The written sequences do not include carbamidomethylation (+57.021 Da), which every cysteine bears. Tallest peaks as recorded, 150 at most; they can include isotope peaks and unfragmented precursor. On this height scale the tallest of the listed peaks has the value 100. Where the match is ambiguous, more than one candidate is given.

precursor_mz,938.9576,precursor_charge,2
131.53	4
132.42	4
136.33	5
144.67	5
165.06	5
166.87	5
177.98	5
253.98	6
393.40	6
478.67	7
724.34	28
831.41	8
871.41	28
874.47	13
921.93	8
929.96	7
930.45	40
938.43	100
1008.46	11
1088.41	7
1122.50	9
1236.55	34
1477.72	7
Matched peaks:
y7	724.34
y8	871.41
y9	1008.46
y10	1122.50
y11	1236.55
y15^2+	831.41
prec-H2O^2+	929.96
prec-NH3^2+	930.45
Suggested sequence: QSLAQLNNHFGGGYNTR - strong
Calculated monoisotopic mass: 1875.8976 Da
Precursor error: +1.6 ppm
Cleavages seen: 6 of 16
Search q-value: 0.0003
From protein: THO complex subunit 4C (LOC113492789, A0A7E5VD91)
Organism: Trichoplusia ni

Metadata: The study covers Spodoptera frugiperda and Trichoplusia ni. Sample conditions: strain: High Five; material: cells; extract: tryptic peptides, high pH reversed-phase prefractionated; method: MaxQuant Andromeda peak list, HCD FTMS. Enzymatic digestion was performed using trypsin. Processing: isotope clusters collapsed and converted to charge 1; other peaks left as measured.